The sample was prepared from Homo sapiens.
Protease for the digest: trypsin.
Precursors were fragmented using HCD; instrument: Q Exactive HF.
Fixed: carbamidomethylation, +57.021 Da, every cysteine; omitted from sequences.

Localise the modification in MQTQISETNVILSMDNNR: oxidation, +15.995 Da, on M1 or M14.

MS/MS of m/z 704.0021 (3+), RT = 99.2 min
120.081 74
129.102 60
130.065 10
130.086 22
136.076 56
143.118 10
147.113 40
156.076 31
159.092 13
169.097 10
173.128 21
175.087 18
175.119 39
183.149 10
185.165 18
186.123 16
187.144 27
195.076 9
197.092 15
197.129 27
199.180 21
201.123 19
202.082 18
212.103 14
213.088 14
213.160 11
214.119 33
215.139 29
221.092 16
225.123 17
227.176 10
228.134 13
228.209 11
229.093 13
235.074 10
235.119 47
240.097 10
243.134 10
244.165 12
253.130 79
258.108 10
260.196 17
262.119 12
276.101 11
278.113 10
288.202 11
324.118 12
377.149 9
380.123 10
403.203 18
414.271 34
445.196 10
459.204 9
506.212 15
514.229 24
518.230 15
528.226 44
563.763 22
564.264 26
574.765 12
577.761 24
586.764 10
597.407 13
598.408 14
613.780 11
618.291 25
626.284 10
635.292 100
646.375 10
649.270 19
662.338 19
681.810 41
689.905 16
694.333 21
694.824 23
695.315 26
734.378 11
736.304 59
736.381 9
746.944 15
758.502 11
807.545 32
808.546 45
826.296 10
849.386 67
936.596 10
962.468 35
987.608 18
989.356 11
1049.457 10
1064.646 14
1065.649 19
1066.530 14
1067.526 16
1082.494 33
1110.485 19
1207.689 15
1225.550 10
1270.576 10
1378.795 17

The answer is M1, corresponding to M(+15.99)QTQISETNVILSMDNNR. Placement on M1 fits y6 at 736.304, y7 at 849.386 and y8 at 962.468; placement on M14 does not.

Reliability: near certain, 99%
What each peak is:
849.386 → y7
736.304 → y6
175.119 → y1
962.468 → y8
618.291 → b5
694.824 → y12-NH3(2+)
694.333 → y12-H2O(2+)
649.270 → y5
403.203 → y3
518.230 → y4
212.103 → b2-CH4SO
276.101 → b2
1049.457 → b9
377.149 → b3